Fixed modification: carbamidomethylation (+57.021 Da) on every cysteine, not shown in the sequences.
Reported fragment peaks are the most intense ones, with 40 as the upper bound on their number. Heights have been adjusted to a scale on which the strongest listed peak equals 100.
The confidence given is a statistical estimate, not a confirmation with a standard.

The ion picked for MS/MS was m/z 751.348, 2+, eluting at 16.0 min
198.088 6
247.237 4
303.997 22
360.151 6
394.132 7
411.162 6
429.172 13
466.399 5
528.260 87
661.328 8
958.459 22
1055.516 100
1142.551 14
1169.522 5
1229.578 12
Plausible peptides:
- GSQSSPPAESQSSPR, 90%
Modifications: none
Molecular formula: C59H96N20O26
Cleavages seen: 5 of 14
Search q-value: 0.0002
Protein match: Protein 4.1 (EPB41L2, A0A3Q1LWK1)
Neutral mass: 1500.681 Da
Residues whose order the peaks leave open: G1-Q3, P7-E9, S10-R15
Fragment assignments:
m/z 1055.516: y10
m/z 528.260: y10(2+)
m/z 958.459: y9
m/z 1142.551: y11
m/z 429.172: b5-18
m/z 1229.578: y12
m/z 661.328: y6
m/z 360.151: b4

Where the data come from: Sample from Bos taurus. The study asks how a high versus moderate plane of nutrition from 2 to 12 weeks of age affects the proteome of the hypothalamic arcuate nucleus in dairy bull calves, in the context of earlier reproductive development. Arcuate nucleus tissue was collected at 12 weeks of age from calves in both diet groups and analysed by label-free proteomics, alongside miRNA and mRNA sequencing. Conditions of this sample: material: hypothalamic arcuate nucleus. Enzyme used for proteolysis: trypsin. Acquired on Q Exactive HF with HCD.